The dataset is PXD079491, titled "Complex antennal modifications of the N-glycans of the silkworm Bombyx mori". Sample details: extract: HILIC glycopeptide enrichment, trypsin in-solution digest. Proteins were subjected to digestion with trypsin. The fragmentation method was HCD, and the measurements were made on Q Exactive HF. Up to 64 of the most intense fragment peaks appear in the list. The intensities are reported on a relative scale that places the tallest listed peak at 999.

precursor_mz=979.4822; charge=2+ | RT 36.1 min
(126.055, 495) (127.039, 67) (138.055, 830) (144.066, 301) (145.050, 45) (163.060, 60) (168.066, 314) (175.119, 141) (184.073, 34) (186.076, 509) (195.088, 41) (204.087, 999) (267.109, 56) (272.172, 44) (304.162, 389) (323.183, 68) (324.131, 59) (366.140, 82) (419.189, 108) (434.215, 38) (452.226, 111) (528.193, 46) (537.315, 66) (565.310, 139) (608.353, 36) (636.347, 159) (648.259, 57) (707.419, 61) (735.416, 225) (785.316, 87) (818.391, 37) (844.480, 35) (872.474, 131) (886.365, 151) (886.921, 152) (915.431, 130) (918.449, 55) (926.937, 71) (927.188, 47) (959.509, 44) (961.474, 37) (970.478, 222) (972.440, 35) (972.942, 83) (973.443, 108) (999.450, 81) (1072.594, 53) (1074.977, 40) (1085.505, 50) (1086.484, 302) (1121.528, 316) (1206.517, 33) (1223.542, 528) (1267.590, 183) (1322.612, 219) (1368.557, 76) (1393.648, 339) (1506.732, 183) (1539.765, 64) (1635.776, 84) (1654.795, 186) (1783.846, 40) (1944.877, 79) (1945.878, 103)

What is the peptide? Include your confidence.
KGHEIAVHSITHNDDER
Match probability: 99%

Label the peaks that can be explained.
1223.542: y10; 304.162: y2; 1393.648: y12; 1086.484: y9; 735.416: b7; 970.478: parent-H2O++; 1322.612: y11; 1654.795: b15; 1506.732: y13; 636.347: b6; 886.921: y15++; 886.365: y7; 175.119: y1; 565.310: b5; 872.474: b8; 915.431: y16++; 452.226: b4; 419.189: y3; 785.316: y6; 1635.776: y14; 999.450: y8; 323.183: b3; 537.315: a5; 1539.765: b14; 707.419: a7; 324.131: int. GHE; 648.259: y5; 267.109: int. HE; 1072.594: b10; 959.509: b9; 195.088: int. GH; 1783.846: b16; 434.215: b4-H2O; 818.391: y14++; 608.353: a6; 844.480: a8; 1206.517: y10-NH3

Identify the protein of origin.
Chitin deacetylase 1 (CDA1, H9J9M0), residues 254 to 270; the same sequence is also encoded elsewhere (other genes: 1).

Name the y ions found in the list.
y1, y2, y3, y5, y6, y7, y8, y9, y10, y11, y12, y13, y14, y15 and y16.

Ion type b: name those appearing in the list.
b3, b4, b5, b6, b7, b8, b9, b10, b14, b15 and b16.

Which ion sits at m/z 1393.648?
At m/z 1393.648 the ion is y12, which denotes the last 12 residues (AVHSITHNDDER), charge 1+.